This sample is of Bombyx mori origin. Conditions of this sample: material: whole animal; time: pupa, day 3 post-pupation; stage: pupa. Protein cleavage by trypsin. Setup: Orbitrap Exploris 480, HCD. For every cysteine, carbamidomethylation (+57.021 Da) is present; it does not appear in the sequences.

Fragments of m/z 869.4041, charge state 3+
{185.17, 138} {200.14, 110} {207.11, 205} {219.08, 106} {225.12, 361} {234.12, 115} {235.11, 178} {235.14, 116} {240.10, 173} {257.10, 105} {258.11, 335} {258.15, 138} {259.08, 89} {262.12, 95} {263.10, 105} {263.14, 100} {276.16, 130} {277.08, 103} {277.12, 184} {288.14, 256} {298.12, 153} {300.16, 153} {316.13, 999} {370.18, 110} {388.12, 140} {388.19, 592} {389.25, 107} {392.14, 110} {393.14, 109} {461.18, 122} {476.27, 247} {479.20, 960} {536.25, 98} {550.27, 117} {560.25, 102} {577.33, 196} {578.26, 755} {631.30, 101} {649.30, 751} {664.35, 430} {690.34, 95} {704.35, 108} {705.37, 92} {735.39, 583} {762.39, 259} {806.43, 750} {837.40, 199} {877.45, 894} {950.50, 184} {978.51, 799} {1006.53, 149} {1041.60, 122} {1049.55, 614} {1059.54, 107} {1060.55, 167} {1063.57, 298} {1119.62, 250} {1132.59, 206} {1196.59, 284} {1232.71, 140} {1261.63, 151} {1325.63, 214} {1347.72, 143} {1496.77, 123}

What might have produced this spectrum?
(ac)-LCYVALDFEQEM(ox)ATAAASTSLEK 90%

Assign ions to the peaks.
219.08 = int(M(ox)A); 235.11 = int(DF-CO); 235.14 = int(YV-CO); 240.10 = int(EQ-H2O); 258.11 = int(EQ); 258.15 = y2-H2O; 259.08 = int(EM(ox)-H2O); 263.10 = int(DF); 263.14 = int(YV); 277.08 = int(EM(ox)); 277.12 = int(FE); 288.14 = a2; 298.12 = b2-H2O; 300.16 = int(ALD); 316.13 = b2; 392.14 = int(DFE); 461.18 = b3-H2O; 476.27 = y4; 479.20 = b3; 578.26 = b4; 631.30 = b5-H2O; 649.30 = b5; 664.35 = y6; 735.39 = y7; 762.39 = b6; 806.43 = y8; 978.51 = y10; 1049.55 = y11; 1132.59 = y12-CH4SO; 1196.59 = y12; 1261.63 = y13-CH4SO; 1325.63 = y13

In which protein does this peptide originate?
Actin, muscle-type A1 (P07836), residues 217 to 239.

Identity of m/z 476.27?
m/z 476.27 = y4; the last 4 residues (SLEK), charge 1+.